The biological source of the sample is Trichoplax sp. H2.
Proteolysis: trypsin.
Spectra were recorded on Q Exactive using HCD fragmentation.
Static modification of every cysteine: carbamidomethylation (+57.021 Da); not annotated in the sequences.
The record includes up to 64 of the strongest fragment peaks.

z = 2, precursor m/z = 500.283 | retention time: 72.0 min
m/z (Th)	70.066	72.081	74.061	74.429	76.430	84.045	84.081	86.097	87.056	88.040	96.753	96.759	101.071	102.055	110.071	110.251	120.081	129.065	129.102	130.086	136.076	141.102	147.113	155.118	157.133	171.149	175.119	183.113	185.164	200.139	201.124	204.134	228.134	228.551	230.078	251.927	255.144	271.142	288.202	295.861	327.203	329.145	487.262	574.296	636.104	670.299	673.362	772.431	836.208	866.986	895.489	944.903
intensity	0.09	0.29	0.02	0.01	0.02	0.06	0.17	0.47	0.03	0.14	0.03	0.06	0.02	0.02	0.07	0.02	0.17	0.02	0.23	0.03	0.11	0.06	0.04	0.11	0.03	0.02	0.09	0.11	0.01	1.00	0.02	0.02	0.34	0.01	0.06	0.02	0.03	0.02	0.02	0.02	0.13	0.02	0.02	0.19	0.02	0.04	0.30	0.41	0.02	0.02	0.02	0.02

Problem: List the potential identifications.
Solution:
1. NIVVSNTPR (prob. 99%)

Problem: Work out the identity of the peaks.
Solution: 70.066 P immonium, 72.081 V immonium, 74.061 T immonium, 86.097 L/I immonium, 87.056 a1, 175.119 y1, 200.139 a2, 228.134 b2, 255.144 y2-NH3, 327.203 b3, 487.262 y4, 574.296 y5, 673.362 y6, 772.431 y7